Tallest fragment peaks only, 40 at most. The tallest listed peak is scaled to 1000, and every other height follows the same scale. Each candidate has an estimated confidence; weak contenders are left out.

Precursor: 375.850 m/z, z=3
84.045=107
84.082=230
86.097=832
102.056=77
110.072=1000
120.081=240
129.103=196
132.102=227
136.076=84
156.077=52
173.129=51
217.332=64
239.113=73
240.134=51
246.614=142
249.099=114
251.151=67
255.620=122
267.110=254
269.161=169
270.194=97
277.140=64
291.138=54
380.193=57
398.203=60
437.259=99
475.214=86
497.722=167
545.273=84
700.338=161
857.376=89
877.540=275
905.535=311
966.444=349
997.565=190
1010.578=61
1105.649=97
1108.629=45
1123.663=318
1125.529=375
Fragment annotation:
84.05,imm. E-H2O
84.08,imm. K-NH3
86.10,imm. L/I
102.06,imm. E
110.07,imm. H
120.08,imm. F
132.10,y_1
239.11,a_2
246.61,b_4-H2O 2+
249.10,b_2-H2O
251.15,y_2-H2O
255.62,b_4 2+
267.11,b_2
269.16,y_2
291.14,b_5 2+
380.19,y_3-H2O
398.20,y_3
497.72,b_8 2+
545.27,y_4
857.38,b_7
1125.53,prec
Possible sequences: {"HEKDAFEHI": 0.99}
Mods: none | Calculated monoisotopic mass: 1124.5251 Da | Bonds covered: 6 of 8 | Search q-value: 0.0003 | Source protein: Nicotinamide phosphoribosyltransferase (NAMPT, P43490) | Residues: 257-265 | Species: Homo sapiens | Residues the ladder does not order: H1-E2, K3-D4

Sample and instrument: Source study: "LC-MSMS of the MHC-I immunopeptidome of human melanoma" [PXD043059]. Species: Homo sapiens. Recorded for this sample: extract: MHC class I immunoprecipitated peptides. These peptides were analyzed without prior protease digestion. MS instrument: orbitrap.